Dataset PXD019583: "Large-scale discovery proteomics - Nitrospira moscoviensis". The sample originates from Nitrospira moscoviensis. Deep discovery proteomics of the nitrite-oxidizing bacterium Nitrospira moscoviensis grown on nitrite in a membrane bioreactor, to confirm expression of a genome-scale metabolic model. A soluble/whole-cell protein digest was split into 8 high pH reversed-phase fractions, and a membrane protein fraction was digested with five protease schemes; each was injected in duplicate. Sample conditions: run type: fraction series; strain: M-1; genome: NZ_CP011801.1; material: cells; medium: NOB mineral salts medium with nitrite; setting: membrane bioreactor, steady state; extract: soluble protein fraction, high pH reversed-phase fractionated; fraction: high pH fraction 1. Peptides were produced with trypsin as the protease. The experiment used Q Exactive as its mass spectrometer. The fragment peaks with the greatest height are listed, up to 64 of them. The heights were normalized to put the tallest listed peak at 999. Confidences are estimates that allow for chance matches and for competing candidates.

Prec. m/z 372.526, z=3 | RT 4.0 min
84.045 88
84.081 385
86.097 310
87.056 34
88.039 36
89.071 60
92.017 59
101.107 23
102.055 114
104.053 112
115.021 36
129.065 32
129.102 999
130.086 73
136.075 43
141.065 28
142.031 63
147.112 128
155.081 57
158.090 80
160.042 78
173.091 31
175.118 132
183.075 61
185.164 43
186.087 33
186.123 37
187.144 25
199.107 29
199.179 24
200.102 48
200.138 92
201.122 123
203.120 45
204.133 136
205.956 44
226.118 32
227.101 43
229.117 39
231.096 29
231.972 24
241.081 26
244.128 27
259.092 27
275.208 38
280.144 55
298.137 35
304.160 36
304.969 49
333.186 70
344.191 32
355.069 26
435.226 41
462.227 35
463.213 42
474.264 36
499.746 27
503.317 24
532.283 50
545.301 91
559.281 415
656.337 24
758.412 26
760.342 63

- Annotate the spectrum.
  [(175.118, "y1 +R"), (333.186, "y3 +AS"), (462.227, "y4 +E"), (559.281, "y5 +P"), (280.144, "y5(2+)"), (344.191, "y6(2+) +K"), (758.412, "y7 +A"), (229.117, "b2 +VE"), (158.090, "y1-NH3"), (435.226, "y8-H2O(2+)"), (499.746, "y9-H2O(2+)"), (201.122, "a2"), (298.137, "internal PEA"), (84.045, "Imm-E-H2O"), (84.081, "Imm-K-NH3"), (101.107, "Imm-K"), (102.055, "Imm-E")]

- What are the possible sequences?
  - VEEAKPEASR [0.99]